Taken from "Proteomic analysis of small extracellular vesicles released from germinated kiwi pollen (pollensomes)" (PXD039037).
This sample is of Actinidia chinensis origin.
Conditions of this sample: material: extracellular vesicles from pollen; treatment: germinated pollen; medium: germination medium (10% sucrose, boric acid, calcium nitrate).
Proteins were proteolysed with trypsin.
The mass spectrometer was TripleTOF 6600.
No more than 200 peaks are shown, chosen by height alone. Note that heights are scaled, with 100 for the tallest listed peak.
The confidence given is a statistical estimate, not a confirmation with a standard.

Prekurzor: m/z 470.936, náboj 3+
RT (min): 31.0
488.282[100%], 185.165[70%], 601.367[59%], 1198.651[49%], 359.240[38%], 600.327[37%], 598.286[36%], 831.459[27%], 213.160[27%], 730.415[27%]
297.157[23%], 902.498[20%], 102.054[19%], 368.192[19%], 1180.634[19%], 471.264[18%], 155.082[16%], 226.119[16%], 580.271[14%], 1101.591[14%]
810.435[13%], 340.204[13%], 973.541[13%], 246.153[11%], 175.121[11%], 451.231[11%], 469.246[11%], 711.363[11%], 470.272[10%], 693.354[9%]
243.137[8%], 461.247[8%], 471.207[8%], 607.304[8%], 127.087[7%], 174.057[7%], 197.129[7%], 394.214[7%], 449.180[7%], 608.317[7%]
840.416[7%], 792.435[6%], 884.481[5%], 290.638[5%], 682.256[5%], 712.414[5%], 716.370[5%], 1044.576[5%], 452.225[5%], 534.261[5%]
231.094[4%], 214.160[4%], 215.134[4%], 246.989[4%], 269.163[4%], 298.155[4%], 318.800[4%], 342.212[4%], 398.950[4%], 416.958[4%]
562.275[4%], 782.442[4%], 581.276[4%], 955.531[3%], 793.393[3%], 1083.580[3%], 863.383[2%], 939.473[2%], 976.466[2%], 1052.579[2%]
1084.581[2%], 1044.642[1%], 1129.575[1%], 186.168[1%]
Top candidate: IVPGAAATEIELAR (very strong, 99%)
Formula: C62H107N17O20 | Monoisotopic mass: 1409.7878 Da | Explained intensity: 70% | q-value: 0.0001
Peak assignments: 102.054 -> E immonium, 127.087 -> int(PG-CO), 155.082 -> int(PG), 175.121 -> y1, 185.165 -> a2, 186.168 -> a2 M+1, 197.129 -> int(VP), 213.160 -> b2, 226.119 -> int(PGA), 243.137 -> int(EI), 246.153 -> y2, 297.157 -> int(PGAA), 342.212 -> y3-NH3, 359.240 -> y3, 368.192 -> int(PGAAA), 469.246 -> int(PGAAAT), 470.272 -> y4-H2O, 488.282 -> y4, 601.367 -> y5, 712.414 -> y6-H2O, 730.415 -> y6, 782.442 -> a9, 792.435 -> b9-H2O, 810.435 -> b9, 831.459 -> y7, 884.481 -> y8-H2O, 902.498 -> y8, 955.531 -> y9-H2O, 973.541 -> y9, 1044.576 -> y10, 1052.579 -> b11, 1083.580 -> y11-H2O, 1084.581 -> y11-H2O M+1, 1101.591 -> y11, 1180.634 -> y12-H2O, 1198.651 -> y12